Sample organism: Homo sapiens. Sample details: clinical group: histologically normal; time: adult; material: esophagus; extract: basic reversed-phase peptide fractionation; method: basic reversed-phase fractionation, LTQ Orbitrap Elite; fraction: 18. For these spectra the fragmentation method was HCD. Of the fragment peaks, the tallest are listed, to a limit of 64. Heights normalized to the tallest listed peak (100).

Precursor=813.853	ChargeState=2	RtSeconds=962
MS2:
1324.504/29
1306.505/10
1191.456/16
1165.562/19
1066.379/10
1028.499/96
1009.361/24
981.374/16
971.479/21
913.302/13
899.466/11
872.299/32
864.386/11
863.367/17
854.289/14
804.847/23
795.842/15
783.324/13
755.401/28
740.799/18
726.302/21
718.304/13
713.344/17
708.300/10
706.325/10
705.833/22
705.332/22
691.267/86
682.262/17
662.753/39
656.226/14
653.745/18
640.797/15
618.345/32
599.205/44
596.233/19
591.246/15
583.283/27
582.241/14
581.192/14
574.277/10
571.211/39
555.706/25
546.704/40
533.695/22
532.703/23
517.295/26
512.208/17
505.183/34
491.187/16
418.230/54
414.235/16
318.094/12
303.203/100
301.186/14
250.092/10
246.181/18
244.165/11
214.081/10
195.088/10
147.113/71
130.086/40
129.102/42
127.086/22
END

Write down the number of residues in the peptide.
Peptide length = 16 residues.

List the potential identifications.
1. GSSDDHGSEHTVDGVK	0.99

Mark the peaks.
129.10 (y1-H2O) | 130.09 (y1-NH3) | 147.11 (y1) | 195.09 (HG internal) | 214.08 (b3-H2O) | 246.18 (y2) | 303.20 (y3) | 318.09 (SDD internal) | 418.23 (y4) | 505.18 (b10++) | 517.30 (y5) | 546.70 (b11-H2O++) | 555.71 (b11++) | 571.21 (a6) | 574.28 (y11-H2O++) | 581.19 (b6-H2O) | 583.28 (y11++) | 596.23 (b12-H2O++) | 599.21 (b6) | 618.35 (y6) | 640.80 (y12++) | 653.75 (b13-H2O++) | 656.23 (b7) | 662.75 (b13++) | 682.26 (b14-H2O++) | 691.27 (b14++) | 740.80 (b15++) | 755.40 (y7) | 804.85 (precursor-H2O++) | 854.29 (b9-H2O) | 872.30 (b9) | 971.48 (y9) | 1009.36 (b10) | 1028.50 (y10) | 1165.56 (y11) | 1191.46 (b12-H2O) | 1324.50 (b13)

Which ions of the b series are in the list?
b6, b7, b9, b10, b11, b13, b14 and b15.

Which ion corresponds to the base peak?
The peak at m/z 303.203 is the ion y3, which here means the last 3 residues (GVK), charge 1+.

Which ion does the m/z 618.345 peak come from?
That's y6 at m/z 618.345, in other words the last 6 residues (TVDGVK), charge 1+.

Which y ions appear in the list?
y1, y2, y3, y4, y5, y6, y7, y9, y10, y11 and y12.